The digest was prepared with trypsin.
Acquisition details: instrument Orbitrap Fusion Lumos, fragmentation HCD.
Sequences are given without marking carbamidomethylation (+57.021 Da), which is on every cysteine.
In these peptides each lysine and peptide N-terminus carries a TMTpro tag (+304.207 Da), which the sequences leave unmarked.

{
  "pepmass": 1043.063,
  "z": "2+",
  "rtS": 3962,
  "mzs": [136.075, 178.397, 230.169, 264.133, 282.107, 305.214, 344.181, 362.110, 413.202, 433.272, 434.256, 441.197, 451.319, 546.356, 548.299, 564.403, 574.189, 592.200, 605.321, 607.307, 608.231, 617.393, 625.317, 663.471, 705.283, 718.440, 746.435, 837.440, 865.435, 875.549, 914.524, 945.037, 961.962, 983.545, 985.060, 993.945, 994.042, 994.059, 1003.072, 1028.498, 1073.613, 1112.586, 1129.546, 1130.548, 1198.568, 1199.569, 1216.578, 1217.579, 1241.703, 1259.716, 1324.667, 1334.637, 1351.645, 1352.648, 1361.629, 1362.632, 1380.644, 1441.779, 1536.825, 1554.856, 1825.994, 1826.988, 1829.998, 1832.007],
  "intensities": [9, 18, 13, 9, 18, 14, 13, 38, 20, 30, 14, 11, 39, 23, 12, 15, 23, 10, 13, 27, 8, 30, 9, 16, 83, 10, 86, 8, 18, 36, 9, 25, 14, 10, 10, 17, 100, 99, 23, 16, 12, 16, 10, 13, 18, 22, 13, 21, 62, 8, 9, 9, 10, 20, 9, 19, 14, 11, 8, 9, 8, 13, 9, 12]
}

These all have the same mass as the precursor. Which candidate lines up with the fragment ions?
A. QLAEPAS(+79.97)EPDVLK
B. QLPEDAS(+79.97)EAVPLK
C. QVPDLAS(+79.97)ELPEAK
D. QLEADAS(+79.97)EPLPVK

Answer: A
b and y ion matches: 9 for A, 4 for B, 2 for C and 4 for D.

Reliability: very high
Peak labels: 305.21 (tag ion); 433.27 (b1+); 441.20 (internal-EPDV); 451.32 (y1+); 546.36 (b2+); 564.40 (y2+); 617.39 (b3+); 663.47 (y3+); 718.44 (a4+); 746.44 (b4+); 875.55 (y5+); 914.52 (b6+); 983.55 (b7-H3PO4+); 1073.61 (y7-H3PO4+); 1112.59 (b8-H3PO4+); 1241.70 (y9-H3PO4+); 1324.67 (b10-H3PO4+); 1441.78 (y11-H3PO4+); 1536.83 (b12-H3PO4+); 1554.86 (y12-H3PO4+)